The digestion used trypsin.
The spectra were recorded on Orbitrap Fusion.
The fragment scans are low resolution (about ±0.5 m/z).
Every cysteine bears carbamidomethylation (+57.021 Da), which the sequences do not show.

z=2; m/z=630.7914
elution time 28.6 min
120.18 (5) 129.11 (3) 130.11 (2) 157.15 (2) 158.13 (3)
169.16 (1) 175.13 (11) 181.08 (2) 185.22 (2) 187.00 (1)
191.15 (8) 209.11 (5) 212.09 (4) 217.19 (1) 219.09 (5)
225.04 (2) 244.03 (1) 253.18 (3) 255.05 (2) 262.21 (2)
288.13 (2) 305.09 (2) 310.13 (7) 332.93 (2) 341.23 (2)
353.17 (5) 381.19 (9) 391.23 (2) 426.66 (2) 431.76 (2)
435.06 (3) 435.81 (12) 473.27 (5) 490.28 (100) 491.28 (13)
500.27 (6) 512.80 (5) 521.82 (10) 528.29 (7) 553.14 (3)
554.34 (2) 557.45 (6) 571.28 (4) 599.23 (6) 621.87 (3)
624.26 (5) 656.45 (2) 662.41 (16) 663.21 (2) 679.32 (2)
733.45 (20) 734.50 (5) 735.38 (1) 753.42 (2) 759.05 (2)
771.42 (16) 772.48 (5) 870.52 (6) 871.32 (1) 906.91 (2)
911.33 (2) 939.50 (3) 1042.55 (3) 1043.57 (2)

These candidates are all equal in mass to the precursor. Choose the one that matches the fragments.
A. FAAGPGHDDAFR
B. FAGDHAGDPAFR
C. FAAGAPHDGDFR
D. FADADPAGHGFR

FAGDHAGDPAFR, listed as B.

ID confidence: high
Matched peaks: 158.13 [y1-17]; 175.13 [y1]; 191.15 [a2]; 219.09 [b2]; 391.23 [b4]; 435.81 [y8^2]; 473.27 [y4-17]; 490.28 [y4]; 491.28 [y4 iso1]; 500.27 [a5]; 521.82 [y10^2]; 528.29 [b5]; 557.45 [y11^2]; 571.28 [a6]; 599.23 [b6]; 621.87 [p-18^2]; 662.41 [y6]; 663.21 [y6 iso1]; 733.45 [y7]; 734.50 [y7 iso1]; 771.42 [b8]; 772.48 [b8 iso1]; 870.52 [y8]; 871.32 [y8 iso1]; 939.50 [b10]; 1042.55 [y10]; 1043.57 [y10 iso1]